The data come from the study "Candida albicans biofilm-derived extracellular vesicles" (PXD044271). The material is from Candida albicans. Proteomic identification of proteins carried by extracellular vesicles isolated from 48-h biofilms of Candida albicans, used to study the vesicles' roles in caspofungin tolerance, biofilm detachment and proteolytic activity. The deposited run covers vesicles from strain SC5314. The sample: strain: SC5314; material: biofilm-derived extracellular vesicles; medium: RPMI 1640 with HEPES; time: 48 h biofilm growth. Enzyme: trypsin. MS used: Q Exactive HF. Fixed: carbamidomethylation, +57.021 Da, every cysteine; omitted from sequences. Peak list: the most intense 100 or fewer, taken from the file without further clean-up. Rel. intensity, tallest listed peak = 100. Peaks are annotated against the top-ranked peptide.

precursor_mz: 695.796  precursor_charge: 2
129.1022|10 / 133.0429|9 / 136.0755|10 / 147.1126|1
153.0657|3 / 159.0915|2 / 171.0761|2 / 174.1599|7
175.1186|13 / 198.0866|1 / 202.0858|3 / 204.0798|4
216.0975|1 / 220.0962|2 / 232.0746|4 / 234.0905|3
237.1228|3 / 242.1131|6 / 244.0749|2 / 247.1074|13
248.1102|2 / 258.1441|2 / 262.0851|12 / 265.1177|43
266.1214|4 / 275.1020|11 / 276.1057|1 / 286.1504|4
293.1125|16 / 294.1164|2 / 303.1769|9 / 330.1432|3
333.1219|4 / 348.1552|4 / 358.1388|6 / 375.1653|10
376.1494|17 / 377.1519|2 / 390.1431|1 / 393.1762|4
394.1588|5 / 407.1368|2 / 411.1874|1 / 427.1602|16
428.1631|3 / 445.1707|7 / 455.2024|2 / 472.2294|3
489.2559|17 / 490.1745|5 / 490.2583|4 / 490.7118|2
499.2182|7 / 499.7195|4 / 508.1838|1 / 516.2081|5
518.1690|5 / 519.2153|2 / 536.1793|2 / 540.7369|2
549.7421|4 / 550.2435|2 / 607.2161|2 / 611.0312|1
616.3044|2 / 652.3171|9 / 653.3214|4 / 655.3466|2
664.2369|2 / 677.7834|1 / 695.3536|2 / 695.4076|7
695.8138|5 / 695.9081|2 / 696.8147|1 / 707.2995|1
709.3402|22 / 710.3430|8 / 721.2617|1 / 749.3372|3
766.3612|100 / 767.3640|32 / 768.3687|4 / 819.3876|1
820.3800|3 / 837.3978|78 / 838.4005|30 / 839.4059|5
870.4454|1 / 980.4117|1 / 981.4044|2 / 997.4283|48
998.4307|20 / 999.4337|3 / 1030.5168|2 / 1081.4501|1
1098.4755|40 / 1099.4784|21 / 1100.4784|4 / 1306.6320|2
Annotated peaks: imm C(cam) 133.0429, imm Y 136.0755, imm W 159.0915, y1 175.1186, internal CA-CO 204.0798, internal CA 232.0746, internal TC-CO 234.0905, internal TC-H2O 244.0749, internal TC 262.0851, a2 265.1177, a2 iso1 266.1214, b2-H2O 275.1020, b2-H2O iso1 276.1057, y2-NH3 286.1504, b2 293.1125, b2 iso1 294.1164, y2 303.1769, internal TCA 333.1219, b3-H2O 376.1494, b3-H2O iso1 377.1519, internal TCAG 390.1431, b3 394.1588, y3-NH3 472.2294, y3 489.2559, y3 iso1 490.2583, y8^2 499.2182, y8^2 iso1 499.7195, b4-H2O 536.1793, y9-H2O^2 540.7369, y9^2 549.7421, y9^2 iso1 550.2435, b5-H2O 607.2161, y4 652.3171, y4 iso1 653.3214, b6-H2O 664.2369, y5 709.3402, y5 iso1 710.3430, b7-H2O 721.2617, y6-NH3 749.3372, y6 766.3612, y6 iso1 767.3640, y6 iso2 768.3687, y7 837.3978, y7 iso1 838.4005, y7 iso2 839.4059, y8 997.4283, y8 iso1 998.4307, y8 iso2 999.4337, y9-NH3 1081.4501, y9 1098.4755, y9 iso1 1099.4784, y9 iso2 1100.4784
Top candidate: EYTCAGGYWQR (0.99)
PTMs: only the fixed ones | Chemical formula: C61H83N17O19S | Calculated monoisotopic mass: 1389.5772 Da | Intensity explained: 79% | Backbone bonds with an ion: 9 of 10 | Peptide ends: one end was not made by the enzyme | Order not shown by the fragments: E1-Y2